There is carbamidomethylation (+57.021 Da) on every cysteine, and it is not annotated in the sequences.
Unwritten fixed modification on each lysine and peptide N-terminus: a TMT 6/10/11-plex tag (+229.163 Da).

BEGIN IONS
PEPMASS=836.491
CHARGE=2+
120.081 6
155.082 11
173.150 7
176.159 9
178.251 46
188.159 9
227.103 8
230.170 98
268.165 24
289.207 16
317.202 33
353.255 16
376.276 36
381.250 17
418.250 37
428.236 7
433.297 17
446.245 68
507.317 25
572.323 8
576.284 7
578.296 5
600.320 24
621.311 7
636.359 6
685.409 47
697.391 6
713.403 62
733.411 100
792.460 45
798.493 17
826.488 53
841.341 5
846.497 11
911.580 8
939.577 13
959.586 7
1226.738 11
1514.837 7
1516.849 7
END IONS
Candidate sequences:
* SEPGLLIPEMK, 0.99
Mods: only the fixed ones
Matched intensity: 79%
Source protein: Pleckstrin homology domain-containing family M member 2 (PLEKHM2, Q8IWE5)
Stretches of unproven order: P3-G4
Labelled peaks:
internal PG	155.082
internal EP	227.103
cleaved tag	230.170
internal PGL	268.165
a1	289.207
b1	317.202
y1	376.276
internal PGLL	381.250
a2	418.250
b2-18	428.236
b2	446.245
y2	507.317
a4	572.323
b4	600.320
y3	636.359
a5	685.409
b5	713.403
y4	733.411
a6	798.493
b6	826.488
y5	846.497
a7	911.580
b7	939.577
y6	959.586
y9	1226.738

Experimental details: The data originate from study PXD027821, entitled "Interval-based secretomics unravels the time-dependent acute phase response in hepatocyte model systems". Organism: Homo sapiens. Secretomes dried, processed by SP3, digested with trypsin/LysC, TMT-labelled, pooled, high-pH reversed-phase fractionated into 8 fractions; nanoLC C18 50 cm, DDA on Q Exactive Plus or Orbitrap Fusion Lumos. Sample details: material: secretome (cell culture supernatant). The proteins underwent trypsin digestion.